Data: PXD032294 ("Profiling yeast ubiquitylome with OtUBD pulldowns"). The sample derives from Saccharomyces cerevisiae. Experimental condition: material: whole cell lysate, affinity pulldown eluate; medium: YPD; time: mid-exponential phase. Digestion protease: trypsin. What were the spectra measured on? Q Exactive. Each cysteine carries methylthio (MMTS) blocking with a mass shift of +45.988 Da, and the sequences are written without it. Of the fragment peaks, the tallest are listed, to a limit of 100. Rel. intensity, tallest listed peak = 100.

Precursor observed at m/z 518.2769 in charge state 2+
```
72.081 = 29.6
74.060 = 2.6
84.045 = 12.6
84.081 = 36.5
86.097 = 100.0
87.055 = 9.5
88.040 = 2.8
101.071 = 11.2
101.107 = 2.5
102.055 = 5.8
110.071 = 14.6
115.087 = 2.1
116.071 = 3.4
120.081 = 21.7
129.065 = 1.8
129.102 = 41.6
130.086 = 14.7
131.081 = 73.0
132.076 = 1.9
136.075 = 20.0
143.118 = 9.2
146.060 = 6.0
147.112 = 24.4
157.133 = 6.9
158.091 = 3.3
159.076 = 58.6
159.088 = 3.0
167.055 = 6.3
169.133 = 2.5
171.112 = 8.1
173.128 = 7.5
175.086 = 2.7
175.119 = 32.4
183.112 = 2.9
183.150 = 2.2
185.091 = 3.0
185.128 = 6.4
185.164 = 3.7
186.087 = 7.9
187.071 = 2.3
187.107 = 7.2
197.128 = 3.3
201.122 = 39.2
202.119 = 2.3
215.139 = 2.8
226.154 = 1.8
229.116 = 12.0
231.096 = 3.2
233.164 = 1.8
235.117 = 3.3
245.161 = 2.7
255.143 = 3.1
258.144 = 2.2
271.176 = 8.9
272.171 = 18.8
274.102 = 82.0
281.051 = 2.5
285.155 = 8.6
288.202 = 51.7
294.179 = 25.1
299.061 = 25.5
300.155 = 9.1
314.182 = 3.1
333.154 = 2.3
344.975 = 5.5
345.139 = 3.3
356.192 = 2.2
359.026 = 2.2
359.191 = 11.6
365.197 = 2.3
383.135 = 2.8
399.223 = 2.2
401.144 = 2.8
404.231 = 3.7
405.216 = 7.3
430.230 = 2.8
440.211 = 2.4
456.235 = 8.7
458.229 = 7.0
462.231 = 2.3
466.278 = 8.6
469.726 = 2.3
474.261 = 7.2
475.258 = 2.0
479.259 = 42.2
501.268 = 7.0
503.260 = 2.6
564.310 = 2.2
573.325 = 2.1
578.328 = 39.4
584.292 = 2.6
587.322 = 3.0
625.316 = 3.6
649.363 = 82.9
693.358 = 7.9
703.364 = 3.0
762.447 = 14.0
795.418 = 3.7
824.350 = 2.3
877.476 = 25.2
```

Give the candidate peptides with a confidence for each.
  SADIAVGQFK - 0.99

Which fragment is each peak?
72.081 (V immonium); 84.045 (Q-NH3 immonium); 84.081 (K-NH3 immonium); 86.097 (L/I immonium); 88.040 (D immonium); 101.071 (Q immonium); 101.107 (K immonium); 120.081 (F immonium); 129.102 (y1-H2O); 130.086 (y1-NH3); 131.081 (a2); 143.118 (internal AV-CO); 147.112 (y1); 157.133 (internal IA-CO); 158.091 (internal GQ-CO); 159.076 (b2); 171.112 (internal AV); 185.128 (internal IA); 186.087 (internal GQ); 187.071 (internal AD); 201.122 (internal DI-CO); 229.116 (internal DI); 274.102 (b3); 285.155 (internal VGQ); 294.179 (y2); 300.155 (internal ADI); 333.154 (internal GQF); 356.192 (internal AVGQ); 399.223 (internal DIAV); 405.216 (y3-NH3); 440.211 (b5-H2O); 462.231 (y4-NH3); 479.259 (y4); 578.328 (y5); 649.363 (y6); 762.447 (y7); 877.476 (y8)

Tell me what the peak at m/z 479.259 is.
Ion y4 is the peak at m/z 479.259: the last 4 residues (GQFK), charge 1+.

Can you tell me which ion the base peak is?
m/z 86.097 is labelled L/I immonium, which refers to the immonium ion of leucine or isoleucine.

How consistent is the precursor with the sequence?
The expected m/z is 518.2771, making the error -0.4 ppm.